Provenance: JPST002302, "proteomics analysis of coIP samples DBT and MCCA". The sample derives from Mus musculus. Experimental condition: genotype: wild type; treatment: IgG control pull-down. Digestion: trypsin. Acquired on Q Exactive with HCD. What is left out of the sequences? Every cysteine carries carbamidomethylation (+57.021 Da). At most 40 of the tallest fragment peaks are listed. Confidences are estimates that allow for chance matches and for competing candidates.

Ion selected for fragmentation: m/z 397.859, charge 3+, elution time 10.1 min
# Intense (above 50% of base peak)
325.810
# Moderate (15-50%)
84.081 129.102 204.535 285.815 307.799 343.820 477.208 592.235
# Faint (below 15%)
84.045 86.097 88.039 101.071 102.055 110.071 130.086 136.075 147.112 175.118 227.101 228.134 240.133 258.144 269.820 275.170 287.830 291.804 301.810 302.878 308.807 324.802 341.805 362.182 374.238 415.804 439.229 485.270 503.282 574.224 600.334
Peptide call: [+42.0106]-RYDDPEVQK
ID confidence: 80%
Other candidates: none of these (prob. 20%)
Neutral mass: 1190.555 Da
Peak labels:
ion	m/z
immonium E-H2O	84.045
immonium K-NH3	84.081
immonium D	88.039
immonium Q	101.071
immonium E	102.055
y1-H2O	129.102
y1-NH3	130.086
immonium Y	136.075
y1	147.112
y2-NH3	258.144
y2	275.170
b2	362.182
y3	374.238
b3	477.208
y4-H2O	485.270
y4	503.282
b4-H2O	574.224
b4	592.235
y5	600.334